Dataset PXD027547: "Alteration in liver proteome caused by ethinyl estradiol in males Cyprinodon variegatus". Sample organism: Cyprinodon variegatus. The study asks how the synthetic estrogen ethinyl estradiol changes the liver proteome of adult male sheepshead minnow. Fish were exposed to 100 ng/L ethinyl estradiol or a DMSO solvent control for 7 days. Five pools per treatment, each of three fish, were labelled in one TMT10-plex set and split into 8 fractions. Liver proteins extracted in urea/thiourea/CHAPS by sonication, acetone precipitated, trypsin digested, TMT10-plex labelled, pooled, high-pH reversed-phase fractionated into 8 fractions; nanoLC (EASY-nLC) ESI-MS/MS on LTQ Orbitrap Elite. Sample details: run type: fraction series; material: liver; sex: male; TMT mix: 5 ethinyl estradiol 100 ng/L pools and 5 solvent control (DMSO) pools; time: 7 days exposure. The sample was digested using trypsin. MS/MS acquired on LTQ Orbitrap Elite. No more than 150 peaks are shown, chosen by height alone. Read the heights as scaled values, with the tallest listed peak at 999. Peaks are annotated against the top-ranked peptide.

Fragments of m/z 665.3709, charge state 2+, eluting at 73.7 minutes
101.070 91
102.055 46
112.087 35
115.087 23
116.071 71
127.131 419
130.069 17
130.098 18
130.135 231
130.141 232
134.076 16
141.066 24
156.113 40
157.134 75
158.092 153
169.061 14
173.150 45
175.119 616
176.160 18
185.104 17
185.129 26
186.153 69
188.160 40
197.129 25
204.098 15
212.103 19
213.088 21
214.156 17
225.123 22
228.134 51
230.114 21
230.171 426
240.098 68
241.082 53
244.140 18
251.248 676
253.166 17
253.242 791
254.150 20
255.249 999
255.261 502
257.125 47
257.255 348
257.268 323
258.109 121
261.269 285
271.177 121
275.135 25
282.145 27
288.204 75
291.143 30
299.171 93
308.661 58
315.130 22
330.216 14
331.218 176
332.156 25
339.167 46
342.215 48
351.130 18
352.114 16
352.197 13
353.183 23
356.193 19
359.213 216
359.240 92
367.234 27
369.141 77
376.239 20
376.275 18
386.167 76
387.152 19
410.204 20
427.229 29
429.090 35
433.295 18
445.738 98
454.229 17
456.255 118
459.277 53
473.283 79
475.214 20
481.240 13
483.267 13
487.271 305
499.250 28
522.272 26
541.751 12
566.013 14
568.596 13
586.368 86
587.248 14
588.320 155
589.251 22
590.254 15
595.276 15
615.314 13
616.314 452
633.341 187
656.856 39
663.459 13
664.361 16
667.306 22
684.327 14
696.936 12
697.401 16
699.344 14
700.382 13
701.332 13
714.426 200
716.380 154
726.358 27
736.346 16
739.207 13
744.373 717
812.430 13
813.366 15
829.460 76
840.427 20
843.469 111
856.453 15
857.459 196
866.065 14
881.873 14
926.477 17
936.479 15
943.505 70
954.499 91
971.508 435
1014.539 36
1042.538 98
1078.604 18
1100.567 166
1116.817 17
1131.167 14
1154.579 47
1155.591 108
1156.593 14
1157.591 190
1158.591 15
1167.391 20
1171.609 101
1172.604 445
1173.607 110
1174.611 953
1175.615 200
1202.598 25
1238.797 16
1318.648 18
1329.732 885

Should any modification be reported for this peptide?
Yes. On the peptide: a TMT 6/10/11-plex tag on the N-terminus.

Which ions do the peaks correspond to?
y1+ +R at 175.119, y2+ +L at 288.204, y3+ +A at 359.240, y4+ +N at 473.283, y5+ +L at 586.368, y6+ +Q at 714.426, y7+ +E at 843.469, b1+ +[+229.1629]-E at 359.213, b2+ +Q at 487.271, b3+ +E at 616.314, b4+ +Q at 744.373, b5+ +L at 857.459, b6+ +N at 971.508, b7+ +A at 1042.538, y1-NH3+ at 158.092, y2-NH3+ at 271.177, y3-NH3+ at 342.215, y4-NH3+ at 456.255, y6-NH3+ at 697.401, y8-NH3+ at 954.499, b4-H2O+ at 726.358, b5-NH3+ at 840.427, a1+ at 331.218, a2+ at 459.277, a3+ at 588.320, a4+ at 716.380, a5+ at 829.460, a6+ at 943.505, a7+ at 1014.539, precursor-NH3++ at 656.856, precursor+ at 1329.732, internal-LNA at 299.171, internal-QLN at 356.193, internal-QEQ at 386.167, internal-QLNA at 427.229, internal-QEQL at 499.250, imm. Q at 101.070, imm. E at 102.055, imm. R-NH3 at 112.087, intact tag at 230.171, tag reporter at 127.131, tag reporter at 130.135, tag reporter at 130.141

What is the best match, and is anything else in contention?
#1 [+229.1629]-EQEQLNALR 0.99

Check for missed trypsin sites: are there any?
Count: 0.

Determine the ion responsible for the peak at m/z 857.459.
The ion b5+ accounts for m/z 857.459: the first 5 residues (EQEQL), charge 1+.

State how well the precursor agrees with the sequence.
Referenced to the computed m/z of 665.3698, the error is +1.6 ppm.